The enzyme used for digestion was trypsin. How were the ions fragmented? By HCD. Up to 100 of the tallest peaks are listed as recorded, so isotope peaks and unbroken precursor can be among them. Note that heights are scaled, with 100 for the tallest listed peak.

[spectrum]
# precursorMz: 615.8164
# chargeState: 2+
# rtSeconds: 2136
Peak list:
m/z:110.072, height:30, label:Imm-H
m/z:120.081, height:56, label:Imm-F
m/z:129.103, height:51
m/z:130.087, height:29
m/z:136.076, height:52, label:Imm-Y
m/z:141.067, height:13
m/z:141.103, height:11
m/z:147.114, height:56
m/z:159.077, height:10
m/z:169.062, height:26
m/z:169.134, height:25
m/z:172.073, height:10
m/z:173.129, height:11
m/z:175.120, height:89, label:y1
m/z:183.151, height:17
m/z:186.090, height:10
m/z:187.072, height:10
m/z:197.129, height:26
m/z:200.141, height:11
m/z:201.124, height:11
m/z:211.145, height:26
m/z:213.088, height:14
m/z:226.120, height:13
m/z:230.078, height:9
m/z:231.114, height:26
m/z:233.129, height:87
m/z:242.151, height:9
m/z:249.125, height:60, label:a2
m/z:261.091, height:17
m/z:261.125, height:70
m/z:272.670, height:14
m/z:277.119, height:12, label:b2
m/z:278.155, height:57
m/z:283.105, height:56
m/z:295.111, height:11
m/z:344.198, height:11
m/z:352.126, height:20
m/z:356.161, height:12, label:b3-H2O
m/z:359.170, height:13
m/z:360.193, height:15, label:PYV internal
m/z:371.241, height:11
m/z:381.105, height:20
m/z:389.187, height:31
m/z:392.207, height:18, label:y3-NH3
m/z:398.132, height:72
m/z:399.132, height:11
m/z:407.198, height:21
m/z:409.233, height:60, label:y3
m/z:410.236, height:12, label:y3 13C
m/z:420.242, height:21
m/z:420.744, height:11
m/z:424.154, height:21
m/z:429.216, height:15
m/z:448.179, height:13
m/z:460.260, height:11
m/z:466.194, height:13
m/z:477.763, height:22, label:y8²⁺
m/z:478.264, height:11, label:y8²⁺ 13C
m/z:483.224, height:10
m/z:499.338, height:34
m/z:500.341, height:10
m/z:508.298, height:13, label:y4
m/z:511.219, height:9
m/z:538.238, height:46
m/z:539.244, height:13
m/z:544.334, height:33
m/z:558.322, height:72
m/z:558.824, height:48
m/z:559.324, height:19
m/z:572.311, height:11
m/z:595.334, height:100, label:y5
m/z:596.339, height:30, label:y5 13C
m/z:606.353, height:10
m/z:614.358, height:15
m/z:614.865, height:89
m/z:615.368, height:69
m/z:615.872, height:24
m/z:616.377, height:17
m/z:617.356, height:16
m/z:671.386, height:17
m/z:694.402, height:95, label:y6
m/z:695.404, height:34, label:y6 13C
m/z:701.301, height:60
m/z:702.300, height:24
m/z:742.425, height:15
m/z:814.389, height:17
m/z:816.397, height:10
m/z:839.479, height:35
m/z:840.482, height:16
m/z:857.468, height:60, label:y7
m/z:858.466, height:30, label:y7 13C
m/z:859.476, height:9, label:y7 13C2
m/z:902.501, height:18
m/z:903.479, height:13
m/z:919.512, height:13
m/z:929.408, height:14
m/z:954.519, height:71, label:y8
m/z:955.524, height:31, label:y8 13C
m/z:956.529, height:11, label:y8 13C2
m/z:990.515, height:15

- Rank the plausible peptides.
  EFPYVSVPHR
How sure: 0.99

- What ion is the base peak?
  The peak at m/z 595.334 is assigned to y5, which represents the last 5 residues (SVPHR), charge 1+.

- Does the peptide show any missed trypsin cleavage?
  Zero missed sites.

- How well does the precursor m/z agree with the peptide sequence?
  Using the theoretical m/z of 615.8169, one obtains an error of -0.9 ppm.

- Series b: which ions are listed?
  b2.